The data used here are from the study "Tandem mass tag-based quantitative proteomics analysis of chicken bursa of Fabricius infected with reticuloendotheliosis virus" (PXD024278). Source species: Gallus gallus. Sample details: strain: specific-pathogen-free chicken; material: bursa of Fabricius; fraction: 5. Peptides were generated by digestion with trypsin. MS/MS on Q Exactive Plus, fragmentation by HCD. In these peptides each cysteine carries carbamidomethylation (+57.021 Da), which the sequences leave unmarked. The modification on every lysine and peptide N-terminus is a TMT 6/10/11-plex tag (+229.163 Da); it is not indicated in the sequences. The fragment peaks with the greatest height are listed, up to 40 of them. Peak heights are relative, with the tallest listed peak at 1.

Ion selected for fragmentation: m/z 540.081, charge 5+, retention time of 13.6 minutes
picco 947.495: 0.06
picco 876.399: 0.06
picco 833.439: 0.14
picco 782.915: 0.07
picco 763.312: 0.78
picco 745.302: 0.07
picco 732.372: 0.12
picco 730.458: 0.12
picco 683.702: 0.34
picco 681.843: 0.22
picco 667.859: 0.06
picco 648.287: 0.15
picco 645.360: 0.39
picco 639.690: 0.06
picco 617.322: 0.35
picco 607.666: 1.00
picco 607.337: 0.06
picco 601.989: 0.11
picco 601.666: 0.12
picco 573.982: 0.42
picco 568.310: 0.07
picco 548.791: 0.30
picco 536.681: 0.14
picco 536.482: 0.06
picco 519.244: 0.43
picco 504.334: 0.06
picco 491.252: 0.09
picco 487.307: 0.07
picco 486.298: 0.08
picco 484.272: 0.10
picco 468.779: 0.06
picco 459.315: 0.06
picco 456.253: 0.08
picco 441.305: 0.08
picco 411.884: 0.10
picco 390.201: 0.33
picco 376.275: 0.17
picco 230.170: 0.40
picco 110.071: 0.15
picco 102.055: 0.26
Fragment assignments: 607.666 y10^3+; 763.312 b4; 519.244 b2; 573.982 y9^3+; 230.170 tag ion; 645.360 y11^3+; 617.322 y7^2+; 683.702 y12^3+; 390.201 b1; 548.791 y6^2+; 102.055 E immonium; 681.843 y8^2+; 376.275 y1; 648.287 b3; 110.071 H immonium; 536.681 precursor-18^5+ isotope; 732.372 b8^2+; 411.884 y7^3+; 491.252 a2; 441.305 int. TK-18; 745.302 b4-18; 487.307 y2-17; 536.482 precursor-18^5+; 876.399 b5; 667.859 b7^2+; 504.334 y2; 459.315 int. TK; 468.779 y5^2+
Potential peptides:
1. CEEDITKEHCREFQK (99%)
Share of listed intensity explained: 86% | Cleavages seen: 12 of 14 | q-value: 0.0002 | Order taken from the database: R11-F13